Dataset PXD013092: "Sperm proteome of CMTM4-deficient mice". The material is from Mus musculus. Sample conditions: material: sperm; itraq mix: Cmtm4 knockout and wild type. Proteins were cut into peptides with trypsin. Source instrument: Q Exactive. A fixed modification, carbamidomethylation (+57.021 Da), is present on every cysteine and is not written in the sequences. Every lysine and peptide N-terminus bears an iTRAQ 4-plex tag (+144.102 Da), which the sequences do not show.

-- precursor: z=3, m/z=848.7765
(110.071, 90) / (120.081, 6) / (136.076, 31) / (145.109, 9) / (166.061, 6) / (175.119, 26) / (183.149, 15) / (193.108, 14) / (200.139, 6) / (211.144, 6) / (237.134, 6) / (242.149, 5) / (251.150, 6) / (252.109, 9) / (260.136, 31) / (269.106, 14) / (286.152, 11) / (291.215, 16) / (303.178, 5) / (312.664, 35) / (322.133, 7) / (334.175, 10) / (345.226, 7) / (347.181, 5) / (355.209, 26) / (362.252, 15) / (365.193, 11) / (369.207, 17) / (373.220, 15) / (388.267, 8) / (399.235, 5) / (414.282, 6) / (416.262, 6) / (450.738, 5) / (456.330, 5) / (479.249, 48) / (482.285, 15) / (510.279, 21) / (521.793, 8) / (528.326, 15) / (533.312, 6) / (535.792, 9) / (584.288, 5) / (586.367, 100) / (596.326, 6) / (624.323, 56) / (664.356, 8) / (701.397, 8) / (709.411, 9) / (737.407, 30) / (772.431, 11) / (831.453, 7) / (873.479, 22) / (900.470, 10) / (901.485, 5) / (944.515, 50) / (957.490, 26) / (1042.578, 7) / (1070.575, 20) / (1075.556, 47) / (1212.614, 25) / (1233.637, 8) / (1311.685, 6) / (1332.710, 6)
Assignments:
ion	m/z
immonium H	110.071
immonium Y	136.076
whole tag	145.109
y1+	175.119
int(VH)	237.134
int(IQ)	242.149
int(IH)	251.150
int(HN)	252.109
b1+	260.136
int(HM)	269.106
y2-NH3+	286.152
y2+	303.178
b4++	312.664
int(IYG)	334.175
a2+	345.226
b2-H2O+	355.209
int(IHN)	365.193
b5++	369.207
b2+	373.220
y3-NH3+	399.235
y3+	416.262
b6++	450.738
b7++	479.249
a3+	482.285
b3+	510.279
b8++	535.792
y5+	586.367
a4+	596.326
b4+	624.323
y6+	701.397
a5+	709.411
b5+	737.407
y7+	772.431
y8+	873.479
b6+	900.470
y9+	944.515
b7+	957.490
a8+	1042.578
b8+	1070.575
y10+	1075.556
y11+	1212.614
b9+	1233.637
y12+	1311.685
b10+	1332.710
Likeliest peptide: DIHNIYGLYVHMATADGLIQR - 0.99
Modifications: only the fixed ones; From protein: Neutral alpha-glucosidase AB (Ganab, Q8BHN3); Residues: 570-590; Precursor neutral mass: 2543.308 Da; Residues whose order the peaks leave open: G17-L18